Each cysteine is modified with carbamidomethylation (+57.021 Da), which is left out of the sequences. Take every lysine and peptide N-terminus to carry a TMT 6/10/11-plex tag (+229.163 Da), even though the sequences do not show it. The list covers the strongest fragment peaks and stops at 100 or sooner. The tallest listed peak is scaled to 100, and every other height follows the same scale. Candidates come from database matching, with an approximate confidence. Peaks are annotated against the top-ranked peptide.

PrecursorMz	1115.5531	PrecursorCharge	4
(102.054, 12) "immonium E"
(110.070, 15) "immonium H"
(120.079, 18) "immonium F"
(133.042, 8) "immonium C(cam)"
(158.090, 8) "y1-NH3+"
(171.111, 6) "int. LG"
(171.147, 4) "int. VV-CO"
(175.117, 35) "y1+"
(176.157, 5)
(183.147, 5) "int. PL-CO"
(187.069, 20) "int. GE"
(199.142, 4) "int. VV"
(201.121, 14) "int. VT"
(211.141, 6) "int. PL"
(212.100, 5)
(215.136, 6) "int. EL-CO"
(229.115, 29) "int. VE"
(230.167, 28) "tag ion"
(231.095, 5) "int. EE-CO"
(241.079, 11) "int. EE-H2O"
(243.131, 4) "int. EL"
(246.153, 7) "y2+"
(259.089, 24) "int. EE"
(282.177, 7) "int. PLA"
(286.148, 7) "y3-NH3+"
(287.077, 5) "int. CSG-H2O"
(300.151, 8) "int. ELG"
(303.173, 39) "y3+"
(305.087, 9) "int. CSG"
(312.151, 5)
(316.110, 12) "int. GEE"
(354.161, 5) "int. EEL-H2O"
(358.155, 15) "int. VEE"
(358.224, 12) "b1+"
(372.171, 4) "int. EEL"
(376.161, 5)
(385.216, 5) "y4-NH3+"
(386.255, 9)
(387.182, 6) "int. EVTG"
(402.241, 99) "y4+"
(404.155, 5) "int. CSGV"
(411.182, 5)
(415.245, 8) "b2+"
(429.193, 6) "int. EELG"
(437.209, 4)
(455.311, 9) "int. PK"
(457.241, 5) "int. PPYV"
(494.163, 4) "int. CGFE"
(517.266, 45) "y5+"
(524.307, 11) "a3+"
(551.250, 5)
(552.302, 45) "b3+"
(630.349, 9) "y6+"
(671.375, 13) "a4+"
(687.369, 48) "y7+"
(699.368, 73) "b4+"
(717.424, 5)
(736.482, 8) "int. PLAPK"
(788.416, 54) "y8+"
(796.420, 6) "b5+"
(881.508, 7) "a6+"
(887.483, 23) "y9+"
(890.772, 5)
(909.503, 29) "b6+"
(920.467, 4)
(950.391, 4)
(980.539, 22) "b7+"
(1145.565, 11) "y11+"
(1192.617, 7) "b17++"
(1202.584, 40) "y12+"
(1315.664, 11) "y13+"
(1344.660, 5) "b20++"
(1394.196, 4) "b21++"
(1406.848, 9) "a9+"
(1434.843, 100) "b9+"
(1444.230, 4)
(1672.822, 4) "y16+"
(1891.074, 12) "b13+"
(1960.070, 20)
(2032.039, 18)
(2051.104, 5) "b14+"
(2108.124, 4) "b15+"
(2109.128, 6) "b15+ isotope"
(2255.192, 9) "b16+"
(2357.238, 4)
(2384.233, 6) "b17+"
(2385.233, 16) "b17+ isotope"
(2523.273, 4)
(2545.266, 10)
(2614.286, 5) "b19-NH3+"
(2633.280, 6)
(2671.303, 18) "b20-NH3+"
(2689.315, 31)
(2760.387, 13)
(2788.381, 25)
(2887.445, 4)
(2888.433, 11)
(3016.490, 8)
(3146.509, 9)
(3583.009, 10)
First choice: QGHFPLAPKPPYVCGFECSGVVEELGEEVTGIDVGAR - 90%
Error: -12.6 ppm
Intensity explained: 84%
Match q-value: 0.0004
Protein's organism: Nematostella vectensis
Neutral mass: 4458.183 Da
Stretches of unproven order: P8-K9, P10-V13, C18-G20, V22-E24

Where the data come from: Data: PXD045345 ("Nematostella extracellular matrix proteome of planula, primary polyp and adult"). Sampled organism(s): Nematostella vectensis. Recorded for this sample: material: decellularized mesoglea (extracellular matrix). The sample was digested using trypsin. Data were collected on Q Exactive.